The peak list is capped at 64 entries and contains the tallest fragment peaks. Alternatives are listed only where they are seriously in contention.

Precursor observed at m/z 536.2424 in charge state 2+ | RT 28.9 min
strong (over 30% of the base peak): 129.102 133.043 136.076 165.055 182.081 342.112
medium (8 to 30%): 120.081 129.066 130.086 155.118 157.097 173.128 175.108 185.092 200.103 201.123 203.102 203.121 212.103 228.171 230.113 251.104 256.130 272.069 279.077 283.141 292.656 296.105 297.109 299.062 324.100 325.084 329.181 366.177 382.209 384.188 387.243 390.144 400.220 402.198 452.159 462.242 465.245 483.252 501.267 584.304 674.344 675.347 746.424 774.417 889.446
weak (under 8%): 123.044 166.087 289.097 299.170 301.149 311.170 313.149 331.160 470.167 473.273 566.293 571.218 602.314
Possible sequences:
- TTAGAVTQC(cam)Y: 99%
Molecular formula: C44H70N12O17S
Calculated monoisotopic mass: 1070.4703 Da
Cleavages seen: 7 of 9
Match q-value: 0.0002
From protein: Large ribosomal subunit protein eL20 (RPL18A, Q02543)
Order not shown by the fragments: A3-G4
Ion assignments: immonium C(cam) (133.043), immonium Y (136.076), a2 (175.108), y1 (182.081), b2-H2O (185.092), int(AGA) (200.103), b2 (203.102), int(TAG-H2O) (212.103), int(TAG) (230.113), b3-H2O (256.130), int(AGAV) (299.170), int(TAGA) (301.149), int(VTQ-H2O) (311.170), b4-H2O (313.149), y2-H2O (324.100), int(VTQ) (329.181), b4 (331.160), y2 (342.112), b5-H2O (384.188), int(TQC(cam)) (390.144), int(AVTQ) (400.220), b5 (402.198), y3-H2O (452.159), y3 (470.167), a6 (473.273), b6-H2O (483.252), b6 (501.267), y4 (571.218), b7-H2O (584.304), b7 (602.314)

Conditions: Source species: Homo sapiens. The sample: strain: HEK 293T; extract: chymotrypsin digest. Protein digestion was performed with chymotrypsin. Setup: Q Exactive, HCD.